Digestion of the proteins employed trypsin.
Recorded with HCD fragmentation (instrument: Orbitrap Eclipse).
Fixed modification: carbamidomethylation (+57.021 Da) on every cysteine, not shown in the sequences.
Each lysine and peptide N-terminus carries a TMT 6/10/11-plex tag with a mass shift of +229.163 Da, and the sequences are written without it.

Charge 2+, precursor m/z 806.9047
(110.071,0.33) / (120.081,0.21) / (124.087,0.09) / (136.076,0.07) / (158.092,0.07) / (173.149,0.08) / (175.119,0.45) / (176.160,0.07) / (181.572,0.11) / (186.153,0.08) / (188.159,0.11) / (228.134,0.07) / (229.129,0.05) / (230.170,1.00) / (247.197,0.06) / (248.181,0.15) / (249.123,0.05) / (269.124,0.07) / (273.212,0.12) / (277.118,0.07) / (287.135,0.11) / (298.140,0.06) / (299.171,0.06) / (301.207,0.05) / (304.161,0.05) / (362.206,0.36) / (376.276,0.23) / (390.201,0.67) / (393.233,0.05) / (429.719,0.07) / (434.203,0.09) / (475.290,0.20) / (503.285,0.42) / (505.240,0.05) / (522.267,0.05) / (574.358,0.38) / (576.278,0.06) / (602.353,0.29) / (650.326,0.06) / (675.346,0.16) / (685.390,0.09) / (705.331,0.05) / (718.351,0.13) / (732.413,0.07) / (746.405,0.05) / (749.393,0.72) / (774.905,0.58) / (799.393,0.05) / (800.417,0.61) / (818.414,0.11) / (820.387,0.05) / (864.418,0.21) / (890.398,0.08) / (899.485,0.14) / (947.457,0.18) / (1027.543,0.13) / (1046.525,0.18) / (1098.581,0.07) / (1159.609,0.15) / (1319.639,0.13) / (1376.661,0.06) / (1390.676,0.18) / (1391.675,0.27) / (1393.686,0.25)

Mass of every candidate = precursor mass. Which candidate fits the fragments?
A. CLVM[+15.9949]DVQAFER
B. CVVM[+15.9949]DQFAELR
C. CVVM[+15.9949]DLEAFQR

A, sequence CLVM[+15.9949]DVQAFER. Matching b and y ions: 9 for A, 2 for B and 3 for C.

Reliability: confident
Annotated peaks:
* 175.119 = y1
* 304.161 = y2
* 522.267 = y4
* 650.326 = y5
* 390.201 = b1
* 503.285 = b2
* 602.353 = b3
* 749.393 = b4
* 864.418 = b5
* 158.092 = y1-NH3
* 287.135 = y2-NH3
* 434.203 = y3-NH3
* 505.240 = y4-NH3
* 947.457 = y8-CH4SO
* 1046.525 = y9-CH4SO
* 1159.609 = y10-CH4SO
* 685.390 = b4-CH4SO
* 800.417 = b5-CH4SO
* 899.485 = b6-CH4SO
* 1027.543 = b7-CH4SO
* 1098.581 = b8-CH4SO
* 362.206 = a1
* 475.290 = a2
* 574.358 = a3
* 774.905 = precursor-CH4SO²⁺
* 299.171 = internal VQA
* 120.081 = immonium F
* 230.170 = intact tag